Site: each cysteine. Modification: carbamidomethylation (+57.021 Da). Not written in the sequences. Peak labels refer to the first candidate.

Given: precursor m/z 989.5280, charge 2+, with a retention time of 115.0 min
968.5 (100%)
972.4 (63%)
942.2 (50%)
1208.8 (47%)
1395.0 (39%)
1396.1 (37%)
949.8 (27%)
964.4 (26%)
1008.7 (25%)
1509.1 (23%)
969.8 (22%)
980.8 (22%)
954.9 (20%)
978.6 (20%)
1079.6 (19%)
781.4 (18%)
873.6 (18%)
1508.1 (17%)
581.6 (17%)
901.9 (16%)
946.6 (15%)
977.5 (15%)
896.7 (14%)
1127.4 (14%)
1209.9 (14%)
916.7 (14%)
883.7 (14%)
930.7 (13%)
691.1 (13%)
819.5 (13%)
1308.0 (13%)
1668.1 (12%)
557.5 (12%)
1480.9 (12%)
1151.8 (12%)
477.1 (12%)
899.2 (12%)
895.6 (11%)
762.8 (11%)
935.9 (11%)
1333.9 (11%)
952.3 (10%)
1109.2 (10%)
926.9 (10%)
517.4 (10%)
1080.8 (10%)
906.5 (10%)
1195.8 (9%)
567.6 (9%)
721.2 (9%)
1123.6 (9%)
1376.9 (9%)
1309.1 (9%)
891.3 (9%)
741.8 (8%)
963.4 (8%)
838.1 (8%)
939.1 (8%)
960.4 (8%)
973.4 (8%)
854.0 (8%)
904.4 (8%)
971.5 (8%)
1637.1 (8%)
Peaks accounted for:
581.6	y5
781.4	y7 +SL
895.6	y8 +N
1008.7	y9 +L
1079.6	y10 +A
1208.8	y11 +E
1308.0	y12 +V
1395.0	y13 +S
1508.1	y14 +L
567.6	b5-NH3
1480.9	b14-H2O
1668.1	b16-NH3
980.8	precursor-H2O++
1209.9	y11 iso1
1309.1	y12 iso1
1396.1	y13 iso1
Candidate sequences:
- (carb)-AVEKLSVEALNSLTGEFK (0.45)
- AVEK(carb)LSVEALNSLTGEFK (0.35)
Neutral mass: 1977.041 Da

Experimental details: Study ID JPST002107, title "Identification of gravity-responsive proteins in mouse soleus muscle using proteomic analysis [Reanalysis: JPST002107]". The origin of the sample is Mus musculus. Proteins were subjected to digestion with trypsin. Instrument: LTQ Orbitrap Elite (fragmentation by CID). Fragment m/z values are accurate only to about 0.5.